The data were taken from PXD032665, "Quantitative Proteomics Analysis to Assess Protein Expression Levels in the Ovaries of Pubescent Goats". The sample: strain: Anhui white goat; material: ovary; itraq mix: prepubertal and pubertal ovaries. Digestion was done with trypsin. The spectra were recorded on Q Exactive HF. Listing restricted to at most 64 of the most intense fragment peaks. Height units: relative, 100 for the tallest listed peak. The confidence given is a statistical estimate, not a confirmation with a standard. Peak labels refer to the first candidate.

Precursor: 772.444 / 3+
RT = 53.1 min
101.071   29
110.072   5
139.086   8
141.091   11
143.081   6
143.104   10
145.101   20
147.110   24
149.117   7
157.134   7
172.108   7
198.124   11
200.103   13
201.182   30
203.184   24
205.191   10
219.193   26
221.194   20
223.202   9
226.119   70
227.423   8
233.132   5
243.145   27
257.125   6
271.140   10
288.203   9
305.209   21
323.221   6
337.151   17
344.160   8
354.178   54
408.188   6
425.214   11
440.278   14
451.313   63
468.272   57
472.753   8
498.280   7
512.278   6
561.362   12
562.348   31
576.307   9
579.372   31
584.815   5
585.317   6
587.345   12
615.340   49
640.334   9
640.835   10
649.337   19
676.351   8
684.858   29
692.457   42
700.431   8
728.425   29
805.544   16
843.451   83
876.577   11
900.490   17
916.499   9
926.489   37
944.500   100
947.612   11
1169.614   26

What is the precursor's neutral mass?
Using (m/z − 1.00728) × 3, the mass is 2314.310 Da.

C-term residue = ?
K = lysine.

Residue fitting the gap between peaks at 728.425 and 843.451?
Spacing 115.026 -> aspartate (D), residue mass 115.027.

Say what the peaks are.
101.07: immonium Q, 143.08: int AA, 172.11: int QA-CO, 198.12: int PQ-CO, 200.10: int QA, 226.12: int PQ, 257.13: int QQ, 271.14: int QAA, 305.21: whole tag, 354.18: int PQQ, 425.21: int PQQA, 440.28: a1, 451.31: y1, 468.27: b1, 561.36: y2-H2O, 562.35: y2-NH3, 579.37: y2, 587.35: a2, 615.34: b2, 692.46: y3, 700.43: a3, 728.43: b3, 805.54: y4, 843.45: b4, 876.58: y5, 916.50: a5, 926.49: b5-H2O, 944.50: b5, 947.61: y6, 1169.61: b7

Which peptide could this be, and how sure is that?
(+304.21)-YFLDTPQQAAAILQK(+304.21) [99%]

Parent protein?
Putative hydroxypyruvate isomerase (HYI, A0A452E5Q7), residues 161 to 175.

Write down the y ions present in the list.
y1, y2, y3, y4, y5 and y6.

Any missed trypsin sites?
No missed cleavages.